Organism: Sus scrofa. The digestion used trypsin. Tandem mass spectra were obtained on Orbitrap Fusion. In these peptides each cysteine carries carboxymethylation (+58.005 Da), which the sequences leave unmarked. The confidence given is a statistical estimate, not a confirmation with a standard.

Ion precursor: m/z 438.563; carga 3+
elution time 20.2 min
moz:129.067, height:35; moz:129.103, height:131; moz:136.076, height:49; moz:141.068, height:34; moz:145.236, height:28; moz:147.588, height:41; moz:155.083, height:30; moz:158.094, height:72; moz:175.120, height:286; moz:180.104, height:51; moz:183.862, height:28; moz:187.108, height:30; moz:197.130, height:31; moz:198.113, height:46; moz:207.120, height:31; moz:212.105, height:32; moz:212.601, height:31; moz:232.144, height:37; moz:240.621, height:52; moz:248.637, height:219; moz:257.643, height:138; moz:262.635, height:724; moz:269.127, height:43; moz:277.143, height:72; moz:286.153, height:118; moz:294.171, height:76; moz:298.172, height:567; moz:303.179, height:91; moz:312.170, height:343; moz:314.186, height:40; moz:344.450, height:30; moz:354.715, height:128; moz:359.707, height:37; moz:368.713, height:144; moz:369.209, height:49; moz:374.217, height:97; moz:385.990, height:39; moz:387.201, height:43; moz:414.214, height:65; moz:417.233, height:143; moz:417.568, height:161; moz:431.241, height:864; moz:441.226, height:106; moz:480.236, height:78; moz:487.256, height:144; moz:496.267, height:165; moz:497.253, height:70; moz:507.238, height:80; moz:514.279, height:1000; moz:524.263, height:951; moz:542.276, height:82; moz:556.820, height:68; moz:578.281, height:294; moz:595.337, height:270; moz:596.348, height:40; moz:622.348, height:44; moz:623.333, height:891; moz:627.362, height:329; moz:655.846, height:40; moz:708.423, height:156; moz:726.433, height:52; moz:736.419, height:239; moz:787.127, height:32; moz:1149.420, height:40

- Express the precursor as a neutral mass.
  1312.667 Da, where the mass equals 3 times (m/z − 1.00728).

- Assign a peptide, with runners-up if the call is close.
  HRTEVLM(ox)GAQR (secure, 99%)

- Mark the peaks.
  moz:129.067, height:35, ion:int. GA; moz:129.103, height:131, ion:?; moz:136.076, height:49, ion:?; moz:141.068, height:34, ion:?; moz:145.236, height:28, ion:?; moz:147.588, height:41, ion:b2++; moz:155.083, height:30, ion:?; moz:158.094, height:72, ion:y1-NH3+; moz:175.120, height:286, ion:y1+; moz:180.104, height:51, ion:?; moz:183.862, height:28, ion:?; moz:187.108, height:30, ion:?; moz:197.130, height:31, ion:?; moz:198.113, height:46, ion:b3++; moz:207.120, height:31, ion:?; moz:212.105, height:32, ion:?; moz:212.601, height:31, ion:?; moz:232.144, height:37, ion:?; moz:240.621, height:52, ion:?; moz:248.637, height:219, ion:?; moz:257.643, height:138, ion:?; moz:262.635, height:724, ion:b4++; moz:269.127, height:43, ion:?; moz:277.143, height:72, ion:b2-NH3+; moz:286.153, height:118, ion:y2-NH3+; moz:294.171, height:76, ion:b2+; moz:298.172, height:567, ion:?; moz:303.179, height:91, ion:y2+; moz:312.170, height:343, ion:b5++; moz:314.186, height:40, ion:?; moz:344.450, height:30, ion:?; moz:354.715, height:128, ion:?; moz:359.707, height:37, ion:b6-H2O++; moz:368.713, height:144, ion:b6++; moz:369.209, height:49, ion:?; moz:374.217, height:97, ion:y3+; moz:385.990, height:39, ion:?; moz:387.201, height:43, ion:y7-NH3++; moz:414.214, height:65, ion:y4-NH3+; moz:417.233, height:143, ion:prec-CH4SO+++; moz:417.568, height:161, ion:prec-CH4SO+++ iso1; moz:431.241, height:864, ion:y4+; moz:441.226, height:106, ion:?; moz:480.236, height:78, ion:?; moz:487.256, height:144, ion:?; moz:496.267, height:165, ion:a4+; moz:497.253, height:70, ion:b9-H2O++; moz:507.238, height:80, ion:b4-NH3+; moz:514.279, height:1000, ion:y5-CH4SO+; moz:524.263, height:951, ion:b4+; moz:542.276, height:82, ion:?; moz:556.820, height:68, ion:?; moz:578.281, height:294, ion:y5+; moz:595.337, height:270, ion:a5+; moz:596.348, height:40, ion:?; moz:622.348, height:44, ion:?; moz:623.333, height:891, ion:b5+; moz:627.362, height:329, ion:y6-CH4SO+; moz:655.846, height:40, ion:?; moz:708.423, height:156, ion:a6+; moz:726.433, height:52, ion:y7-CH4SO+; moz:736.419, height:239, ion:b6+; moz:787.127, height:32, ion:?; moz:1149.420, height:40, ion:?